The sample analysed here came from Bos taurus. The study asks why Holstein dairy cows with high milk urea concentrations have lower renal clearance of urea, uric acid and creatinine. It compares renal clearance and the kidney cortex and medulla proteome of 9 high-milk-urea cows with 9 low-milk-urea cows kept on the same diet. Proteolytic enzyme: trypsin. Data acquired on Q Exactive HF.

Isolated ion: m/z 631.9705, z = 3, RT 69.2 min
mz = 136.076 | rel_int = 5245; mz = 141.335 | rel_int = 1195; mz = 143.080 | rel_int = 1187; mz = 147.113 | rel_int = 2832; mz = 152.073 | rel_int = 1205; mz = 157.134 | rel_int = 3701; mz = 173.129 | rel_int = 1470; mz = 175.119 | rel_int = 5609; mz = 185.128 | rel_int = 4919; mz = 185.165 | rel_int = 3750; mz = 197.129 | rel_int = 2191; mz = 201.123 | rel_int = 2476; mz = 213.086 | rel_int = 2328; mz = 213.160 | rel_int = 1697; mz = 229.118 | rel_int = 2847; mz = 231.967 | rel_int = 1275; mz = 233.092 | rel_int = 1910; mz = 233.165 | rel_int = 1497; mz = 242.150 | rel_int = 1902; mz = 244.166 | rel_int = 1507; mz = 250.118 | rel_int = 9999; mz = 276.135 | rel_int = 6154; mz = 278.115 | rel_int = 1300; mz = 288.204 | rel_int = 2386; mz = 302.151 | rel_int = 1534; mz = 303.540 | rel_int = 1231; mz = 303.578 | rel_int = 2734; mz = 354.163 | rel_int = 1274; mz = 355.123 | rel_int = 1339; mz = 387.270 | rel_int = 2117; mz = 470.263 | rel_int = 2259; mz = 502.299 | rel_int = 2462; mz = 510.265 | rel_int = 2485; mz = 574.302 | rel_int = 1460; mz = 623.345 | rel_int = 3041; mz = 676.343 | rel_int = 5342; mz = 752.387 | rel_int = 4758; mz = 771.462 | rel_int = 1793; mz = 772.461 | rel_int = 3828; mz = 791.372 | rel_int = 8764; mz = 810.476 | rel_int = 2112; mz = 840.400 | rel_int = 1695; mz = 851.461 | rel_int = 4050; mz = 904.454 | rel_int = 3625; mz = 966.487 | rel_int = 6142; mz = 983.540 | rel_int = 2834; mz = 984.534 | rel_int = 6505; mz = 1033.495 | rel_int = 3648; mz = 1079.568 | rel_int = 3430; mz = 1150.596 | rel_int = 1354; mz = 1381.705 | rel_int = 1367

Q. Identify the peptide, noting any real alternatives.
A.
1. GAFLAASDQELDC[+71.0371]DVLR: 99%

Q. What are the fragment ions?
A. 175.12 = y1; 276.14 = b3; 288.20 = y2; 387.27 = y3; 502.30 = y4; 676.34 = y5; 791.37 = y6; 904.45 = y7; 1033.50 = y8
Probably co-isolated: LALDVEIATYR (2+, m/z 632.35): 185.13 = b2; 510.27 = y4; 851.46 = y7; 966.49 = y8; 1079.57 = y9